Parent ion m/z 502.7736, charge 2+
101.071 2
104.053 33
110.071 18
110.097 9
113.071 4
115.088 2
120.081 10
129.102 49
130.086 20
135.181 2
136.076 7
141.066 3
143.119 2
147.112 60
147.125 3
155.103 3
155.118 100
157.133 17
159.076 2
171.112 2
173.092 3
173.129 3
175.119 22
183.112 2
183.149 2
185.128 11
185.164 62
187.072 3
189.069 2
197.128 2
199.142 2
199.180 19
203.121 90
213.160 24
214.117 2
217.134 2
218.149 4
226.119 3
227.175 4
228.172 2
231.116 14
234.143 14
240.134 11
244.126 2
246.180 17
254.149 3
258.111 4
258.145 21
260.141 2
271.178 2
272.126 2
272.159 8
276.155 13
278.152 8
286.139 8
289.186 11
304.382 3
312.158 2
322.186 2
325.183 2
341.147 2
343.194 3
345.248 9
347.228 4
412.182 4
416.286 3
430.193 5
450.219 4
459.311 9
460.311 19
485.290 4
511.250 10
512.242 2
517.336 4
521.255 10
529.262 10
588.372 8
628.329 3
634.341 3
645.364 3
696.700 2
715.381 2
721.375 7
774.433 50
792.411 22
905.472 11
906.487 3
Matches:
#1 VMGEATAVVK [firm]
Formula: C43H77N11O14S
Theoretical neutral mass: 1003.5372 Da
Precursor error: -4.5 ppm
Backbone bonds with an ion: 8 of 9
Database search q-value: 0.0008
Protein: EF-hand domain-containing protein (PCOR1329_LOCUS76909, A0ABN9XMU2)
Position in protein: 355-364
Measured neutral mass: 1003.533 Da
Residues the ladder does not order: G3-E4
Fragment assignments:
  104.053 immonium M
  129.102 y1-H2O+
  130.086 y1-NH3+
  147.112 y1+
  203.121 a2+
  226.119 internal ATA-H2O
  228.172 y2-H2O+
  231.116 b2+
  244.126 internal ATA
  246.180 y2+
  254.149 internal TAV-H2O
  260.141 a3+
  272.159 internal TAV
  343.194 internal ATAV
  345.248 y3+
  416.286 y4+
  517.336 y5+
  588.372 y6+
  774.433 y8+
  905.472 y9+

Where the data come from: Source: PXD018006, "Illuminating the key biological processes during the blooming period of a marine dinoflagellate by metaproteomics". Sample organism: Prorocentrum donghaiense. Conditions of this sample: material: cells (field phytoplankton); setting: coastal sea, dinoflagellate bloom area; extract: tryptic peptides, high-pH reversed-phase fraction. The proteins underwent trypsin digestion. Run on Q Exactive HF, fragmented with HCD.